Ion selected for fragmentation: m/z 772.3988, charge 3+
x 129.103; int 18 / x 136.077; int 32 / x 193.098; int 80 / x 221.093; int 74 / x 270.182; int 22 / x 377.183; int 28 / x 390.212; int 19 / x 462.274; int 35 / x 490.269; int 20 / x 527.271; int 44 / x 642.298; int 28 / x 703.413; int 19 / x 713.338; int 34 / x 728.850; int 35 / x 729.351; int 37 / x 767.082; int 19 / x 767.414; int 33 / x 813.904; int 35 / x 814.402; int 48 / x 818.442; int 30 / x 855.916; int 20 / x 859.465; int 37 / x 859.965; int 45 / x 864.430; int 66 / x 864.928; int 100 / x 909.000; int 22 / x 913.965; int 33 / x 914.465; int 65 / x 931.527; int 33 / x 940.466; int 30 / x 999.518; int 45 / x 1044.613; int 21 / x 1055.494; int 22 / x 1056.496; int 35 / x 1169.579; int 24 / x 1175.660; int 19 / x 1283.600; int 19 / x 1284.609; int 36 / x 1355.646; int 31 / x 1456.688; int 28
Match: GYVGLVTGLTADLDNLADHSGAR, 0.90
Molecular formula: C99H159N29O35
Calculated mass: 2314.1553 Da
Precursor mass error: +8.3 ppm
Matched intensity: 34%
Backbone bonds with an ion: 10 of 22
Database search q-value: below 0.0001
Source protein: Phosphoenolpyruvate synthase (C3Y92_12885, A0A4P6HLI7)
Position in protein: 684-706
Measured neutral mass: 2314.175 Da
Fragment matches: imm Y = 136.08, a2 = 193.10, b2 = 221.09, VGL internal = 270.18, b4 = 377.18, y4 = 390.21, a5 = 462.27, b5 = 490.27, y5 = 527.27, y6 = 642.30, y7 = 713.34, y9 = 940.47, y10 = 1055.49, y12 = 1283.60
Likely also present: WADKVGGDISIMLLDKASLER (3+, m/z 773.08): y6 = 703.41, y7 = 818.44, y8 = 931.53, y9 = 1044.61, y10 = 1175.66

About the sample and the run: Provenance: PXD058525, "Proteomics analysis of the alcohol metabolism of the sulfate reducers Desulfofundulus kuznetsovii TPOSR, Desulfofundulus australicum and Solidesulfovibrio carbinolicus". Sample details: material: cells; genotype: wild type; treatment: electron donor: ethanol; dose: 20 mM; medium: sulfate basal medium with cobalt and vitamin B12; time: mid-exponential phase. Enzymatic digestion was performed using trypsin. Precursors were fragmented using HCD; instrument: Orbitrap Exploris 480.